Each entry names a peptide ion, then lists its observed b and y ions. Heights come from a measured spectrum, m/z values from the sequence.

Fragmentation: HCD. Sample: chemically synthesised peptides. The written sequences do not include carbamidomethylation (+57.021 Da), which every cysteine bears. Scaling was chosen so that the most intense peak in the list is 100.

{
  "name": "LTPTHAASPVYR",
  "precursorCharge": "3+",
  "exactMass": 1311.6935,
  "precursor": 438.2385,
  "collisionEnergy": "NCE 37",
  "productMz": [175.119,215.139,267.655,338.182,437.251,450.738,501.262,534.303,549.788,550.298,621.336,692.373,763.410,900.469,1001.516],
  "int": [26,20,9,13,13,35,5,34,3,1,28,71,100,17,7],
  "annotation": ["y1","b2","y4++","y2","y3","y8++","y9++","y4","y10++","b5","y5","y6","y7","y8","y9"]
}

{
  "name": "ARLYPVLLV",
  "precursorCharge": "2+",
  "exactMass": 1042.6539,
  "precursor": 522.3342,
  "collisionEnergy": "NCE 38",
  "productMz": [118.086,228.146,231.170,252.650,301.176,341.230,350.711,407.253,504.293,601.346,700.414,813.498,926.582],
  "int": [9,4,26,2,14,3,2,1,38,4,100,90,7],
  "annotation": ["y1","b2","y2","b4++","b5++","b3","b6++","b7++","b4","b5","b6","b7","b8"]
}

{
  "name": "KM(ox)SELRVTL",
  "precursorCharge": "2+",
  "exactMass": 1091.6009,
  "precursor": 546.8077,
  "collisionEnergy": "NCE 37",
  "productMz": [132.102,233.150,276.138,381.202,481.260,488.319,601.403,730.446,817.478,964.513],
  "int": [4,7,3,5,3,9,31,12,100,23],
  "annotation": ["y1","y2","b2","b6++","b8++","y4","y5","y6","y7","y8"]
}

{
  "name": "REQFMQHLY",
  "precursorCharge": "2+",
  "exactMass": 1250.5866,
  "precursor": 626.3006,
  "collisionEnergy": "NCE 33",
  "productMz": [182.081,295.165,346.663,410.692,414.210,432.224,479.222,535.764,561.278,692.318,820.377,957.436],
  "int": [5,7,4,1,2,8,41,11,14,19,100,18],
  "annotation": ["y1","y2","b5++","b6++","b3","y3","b7++","b8++","b4","b5","b6","b7"]
}

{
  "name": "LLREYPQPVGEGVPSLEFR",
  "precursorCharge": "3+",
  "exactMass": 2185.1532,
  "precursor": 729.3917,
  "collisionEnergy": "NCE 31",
  "productMz": [175.119,226.119,322.187,374.703,386.721,450.751,499.277,512.319,548.811,564.314,577.322,643.841,651.346,670.354,675.382,748.399,772.435,847.467,900.494,904.489,1033.531,1090.553,1096.615,1153.636,1189.621,1286.674,1339.700,1438.769],
  "int": [6,11,9,17,8,19,14,2,5,5,2,5,7,4,20,100,4,6,75,22,4,41,6,1,4,7,7,2],
  "annotation": ["y1","y3++","y2","y6++","b6++","b7++","b8++","b4","b9++","y4","b10++","y12++","y5","b12++","b5","y6","b6","y7","b7","y8","y9","y10","b9","b10","y11","y12","b12","b13"]
}

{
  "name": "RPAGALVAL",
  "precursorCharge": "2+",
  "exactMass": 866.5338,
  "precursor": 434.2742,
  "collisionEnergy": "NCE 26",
  "productMz": [132.102,203.139,283.674,333.208,566.341,665.409,736.446],
  "int": [79,43,22,34,33,100,84],
  "annotation": ["y1","y2","b6++","b7++","b6","b7","b8"]
}

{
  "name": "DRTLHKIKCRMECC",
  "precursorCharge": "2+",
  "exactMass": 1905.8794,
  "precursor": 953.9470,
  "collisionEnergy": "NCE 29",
  "productMz": [179.048,272.135,623.326,654.870,784.911,896.434,1043.389,1156.473,1284.568,1635.759],
  "int": [3,4,4,5,14,100,4,7,5,4],
  "annotation": ["y1","b2","b5","b10++","b12++","y13++","y7","y8","y9","y12"]
}

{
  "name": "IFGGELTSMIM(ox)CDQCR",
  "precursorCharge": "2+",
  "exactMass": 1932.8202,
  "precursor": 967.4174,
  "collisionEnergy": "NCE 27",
  "productMz": [175.119,261.160,318.181,335.150,375.203,463.208,504.245,578.235,617.329,659.256,715.798,718.377,738.266,837.341,885.301,910.875,936.450,998.385,1049.534,1129.426,1216.458,1317.505,1430.589,1616.654,1673.675],
  "int": [5,15,3,11,3,17,34,12,14,3,10,6,29,20,71,19,14,57,5,48,100,92,33,4,11],
  "annotation": ["y1","b2","b3","y2","b4","y3","b5","y4","b6","y10++","y11++","b7","y5","y14++","y6","y15++","b9","y7","b10","y8","y9","y10","y11","y13","y14"]
}

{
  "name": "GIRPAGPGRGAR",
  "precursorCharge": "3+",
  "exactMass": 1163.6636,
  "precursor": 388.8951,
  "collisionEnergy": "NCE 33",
  "productMz": [171.113,175.119,248.156,276.666,303.178,307.180,327.214,335.691,371.209,419.736,431.754,460.265,495.304,495.783,552.325,554.328,706.399],
  "int": [7,12,2,4,12,4,16,8,7,100,2,4,6,2,36,2,2],
  "annotation": ["b2","y1","b5++","b6++","y3","y6++","b3","y7++","y8++","y9++","b9++","b10++","b5","b11++","b6","y11++","b8"]
}

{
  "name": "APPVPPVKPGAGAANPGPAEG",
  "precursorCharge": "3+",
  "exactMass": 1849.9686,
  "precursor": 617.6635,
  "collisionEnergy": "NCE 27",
  "productMz": [169.097,205.082,266.150,276.119,365.218,373.172,527.246,605.851,662.872,711.399,739.909,743.886,788.436,823.954,841.947,890.473],
  "int": [100,15,32,13,77,40,83,11,74,10,92,22,47,31,17,13],
  "annotation": ["b2","y2","b3","y3","b4","y4","y6","b14++","b15++","b16++","b17++","y17++","b18++","b19++","y19++","y20++"]
}

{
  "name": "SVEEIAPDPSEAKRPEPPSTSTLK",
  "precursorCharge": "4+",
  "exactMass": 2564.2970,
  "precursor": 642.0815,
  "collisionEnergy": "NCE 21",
  "productMz": [147.113,187.108,316.150,445.193,558.277,575.644,613.986,629.314,646.337,670.016,707.711,726.367,750.725,755.381,793.739,862.963,969.002,1004.521],
  "int": [2,41,12,16,10,17,2,7,100,86,34,1,30,1,71,7,14,3],
  "annotation": ["y1","b2","b3","b4","b5","y16+++","y17+++","b6","y18+++","y19+++","y20+++","b7","y21+++","b14++","y22+++","y16++","y18++","y19++"]
}

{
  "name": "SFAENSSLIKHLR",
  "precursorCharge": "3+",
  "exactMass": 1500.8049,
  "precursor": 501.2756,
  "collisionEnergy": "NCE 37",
  "productMz": [175.119,235.108,277.182,288.203,306.145,333.724,390.266,425.262,433.782,477.298,534.320,549.230,553.357,598.841,634.359,666.441,779.525,866.557,953.589,1067.632],
  "int": [43,55,2,29,7,5,7,80,14,27,40,2,100,24,47,79,42,50,40,34],
  "annotation": ["y1","b2","y4++","y2","b3","y5++","y6++","y3","y7++","y8++","y9++","b5","y4","y10++","y11++","y5","y6","y7","y8","y9"]
}